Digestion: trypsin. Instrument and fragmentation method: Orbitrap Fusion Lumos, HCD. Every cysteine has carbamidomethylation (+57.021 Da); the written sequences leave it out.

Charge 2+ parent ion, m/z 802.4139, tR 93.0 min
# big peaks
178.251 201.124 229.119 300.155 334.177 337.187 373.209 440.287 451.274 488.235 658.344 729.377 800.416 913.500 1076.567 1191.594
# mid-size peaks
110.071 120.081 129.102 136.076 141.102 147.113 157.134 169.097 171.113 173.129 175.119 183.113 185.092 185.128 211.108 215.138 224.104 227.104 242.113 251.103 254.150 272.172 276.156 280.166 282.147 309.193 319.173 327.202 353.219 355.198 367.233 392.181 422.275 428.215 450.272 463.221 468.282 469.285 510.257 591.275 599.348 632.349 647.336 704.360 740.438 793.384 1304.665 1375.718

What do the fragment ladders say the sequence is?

The precursor's neutral mass is 1602.813 Da, given m/z 802.4139 and charge 2+.

Series: y; read from: C-terminus; start: water plus a proton (19.018):
y1 147.113: +128.095 = K
y2 276.156: +129.043 = E
y3 373.209: +97.053 = P
y4 488.235: +115.026 = D
y6 658.344: +170.109 = possibly A + V, or G + L/I (order not shown)
y7 729.377: +71.033 = A
y8 800.416: +71.039 = A
y9 913.500: +113.084 = L/I
y10 1076.567: +163.067 = Y
y11 1191.594: +115.027 = D
y12 1304.665: +113.071 = L/I
y13 1375.718: +71.053 = A
Step from the last y ion to MH+: 228.10 = possibly D + L/I, or E + V, or M + P, or N + N (order not shown)

b ions, from the N-terminus, starting at a proton (1.007):
b2 229.119: +228.112 = possibly D + L/I, or E + V, or M + P (order not shown)
b3 300.155: +71.036 = A

Combined: <gap 228.112>ALDYLAA<gap 170.109>DPEK. These steps give only the mass of each gap. I and L are not distinguished.

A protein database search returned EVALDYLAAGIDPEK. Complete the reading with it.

228.112: EV, 228.111 by calculation
170.109: GI, 170.106 by calculation
Calculated mass 1602.814 Da; observed 1602.813 Da.

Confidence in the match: almost certain
Peaks accounted for:
147.113 → y1
276.156 → y2
373.209 → y3
488.235 → y4
658.344 → y6
729.377 → y7
800.416 → y8
913.500 → y9
1076.567 → y10
1191.594 → y11
1304.665 → y12
1375.718 → y13
229.119 → b2
300.155 → b3
129.102 → y1-18
355.198 → y3-18
211.108 → b2-18
282.147 → b3-18
510.257 → b5-18
201.124 → a2
157.134 → int. AL-28
171.113 → int. VA
185.128 → int. AL
227.104 → int. PE
392.181 → int. LDY
463.221 → int. ALDY
136.076 → Imm-Y